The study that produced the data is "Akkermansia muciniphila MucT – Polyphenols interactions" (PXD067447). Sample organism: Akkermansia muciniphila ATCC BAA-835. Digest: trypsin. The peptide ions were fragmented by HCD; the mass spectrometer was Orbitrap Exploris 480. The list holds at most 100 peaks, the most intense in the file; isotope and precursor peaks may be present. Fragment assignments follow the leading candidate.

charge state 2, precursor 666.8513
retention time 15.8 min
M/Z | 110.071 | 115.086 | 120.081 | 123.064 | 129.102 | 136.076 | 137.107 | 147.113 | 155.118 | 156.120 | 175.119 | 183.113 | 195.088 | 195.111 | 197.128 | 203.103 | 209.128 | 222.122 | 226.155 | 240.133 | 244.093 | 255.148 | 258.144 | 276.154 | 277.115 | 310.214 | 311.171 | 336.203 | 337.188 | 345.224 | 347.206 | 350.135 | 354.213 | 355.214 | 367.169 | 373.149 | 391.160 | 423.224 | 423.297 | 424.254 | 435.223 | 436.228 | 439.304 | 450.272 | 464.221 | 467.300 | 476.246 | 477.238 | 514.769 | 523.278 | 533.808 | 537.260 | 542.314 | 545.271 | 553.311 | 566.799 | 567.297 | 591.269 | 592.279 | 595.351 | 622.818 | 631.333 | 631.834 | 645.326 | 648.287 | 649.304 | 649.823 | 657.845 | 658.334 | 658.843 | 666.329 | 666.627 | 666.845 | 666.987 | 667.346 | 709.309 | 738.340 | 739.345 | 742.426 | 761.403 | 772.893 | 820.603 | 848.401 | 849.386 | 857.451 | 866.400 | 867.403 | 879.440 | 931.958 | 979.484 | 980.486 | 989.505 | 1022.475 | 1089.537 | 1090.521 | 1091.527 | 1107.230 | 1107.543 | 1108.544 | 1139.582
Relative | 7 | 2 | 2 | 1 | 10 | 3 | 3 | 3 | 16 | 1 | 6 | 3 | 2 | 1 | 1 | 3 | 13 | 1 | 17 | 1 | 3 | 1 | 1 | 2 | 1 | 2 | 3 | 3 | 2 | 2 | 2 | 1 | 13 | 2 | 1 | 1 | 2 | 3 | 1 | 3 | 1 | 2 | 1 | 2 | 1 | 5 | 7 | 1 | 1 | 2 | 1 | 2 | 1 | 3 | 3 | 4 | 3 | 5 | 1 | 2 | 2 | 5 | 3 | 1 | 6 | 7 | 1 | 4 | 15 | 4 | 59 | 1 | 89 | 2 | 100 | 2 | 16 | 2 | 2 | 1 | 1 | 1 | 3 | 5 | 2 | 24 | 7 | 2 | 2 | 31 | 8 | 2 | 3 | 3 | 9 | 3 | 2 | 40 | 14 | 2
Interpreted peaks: 175.12 is y1 | 347.21 is y3 | 476.25 is y4 | 591.27 is y5 | 738.34 is y6 | 866.40 is y7 | 979.48 is y8 | 1107.54 is y9 | 226.16 is b2 | 354.21 is b3 | 467.30 is b4 | 595.35 is b5 | 742.43 is b6 | 857.45 is b7 | 1089.54 is y9-H2O | 1090.52 is y9-NH3 | 545.27 is y9-H2O^2+ | 209.13 is b2-NH3 | 336.20 is b3-H2O | 337.19 is b3-NH3 | 450.27 is b4-NH3 | 439.30 is a4 | 657.85 is precursor-H2O^2+ | 658.33 is precursor-NH3^2+ | 666.85 is precursor^2+ | 391.16 is internal-QFD | 120.08 is Imm-F | 355.21 is b3 M+1 | 667.35 is precursor^2+ M+1 | 739.35 is y6 M+1 | 867.40 is y7 M+1 | 980.49 is y8 M+1 | 1091.53 is y9-NH3 M+1 | 1108.54 is y9 M+1
Sequence: (+26.02)-AKQIQFDETAR
Conf.: moderate
Close rivals: none found
Neutral mass: 1331.688 Da